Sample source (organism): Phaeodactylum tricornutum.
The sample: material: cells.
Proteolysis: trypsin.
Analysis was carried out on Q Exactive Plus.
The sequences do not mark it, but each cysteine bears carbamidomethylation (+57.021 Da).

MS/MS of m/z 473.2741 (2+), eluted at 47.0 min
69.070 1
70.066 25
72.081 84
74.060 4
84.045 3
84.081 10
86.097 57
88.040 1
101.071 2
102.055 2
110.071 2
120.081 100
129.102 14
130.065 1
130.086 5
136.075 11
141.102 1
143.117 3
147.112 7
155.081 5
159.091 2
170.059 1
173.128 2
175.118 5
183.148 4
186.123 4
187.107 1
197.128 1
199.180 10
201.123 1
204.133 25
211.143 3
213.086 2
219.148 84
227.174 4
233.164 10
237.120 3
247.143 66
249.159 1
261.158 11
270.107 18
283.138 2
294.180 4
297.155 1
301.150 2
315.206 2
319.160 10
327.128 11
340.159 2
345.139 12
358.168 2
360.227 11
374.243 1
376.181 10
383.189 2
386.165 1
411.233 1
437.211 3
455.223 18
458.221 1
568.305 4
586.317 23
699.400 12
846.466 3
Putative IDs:
1. VFLLPGDGK [0.99]
Elemental formula: C45H72N10O12; Precursor error: +0.6 ppm; Intensity explained: 90%; Neutral mass: 944.534 Da; Order not fixed by the main ion series: none
Fragment matches: 70.066 is imm. P | 72.081 is imm. V | 84.081 is imm. K-NH3 | 86.097 is imm. L/I | 88.040 is imm. D | 120.081 is imm. F | 129.102 is y1-H2O | 130.086 is y1-NH3 | 147.112 is y1 | 155.081 is internal-PG | 183.148 is internal-LP-CO | 186.123 is y2-H2O | 187.107 is y2-NH3 | 199.180 is internal-LL-CO | 204.133 is y2 | 211.143 is internal-LP | 219.148 is a2 | 227.174 is internal-LL | 233.164 is internal-FL-CO | 237.120 is y5++ | 247.143 is b2 | 261.158 is internal-FL | 270.107 is internal-PGD | 301.150 is y3-H2O | 319.160 is y3 | 327.128 is internal-PGDG | 358.168 is y4-H2O | 360.227 is b3 | 374.243 is internal-FLL | 376.181 is y4 | 383.189 is internal-LPGD | 455.223 is y5-H2O | 568.305 is y6-H2O | 586.317 is y6 | 699.400 is y7 | 846.466 is y8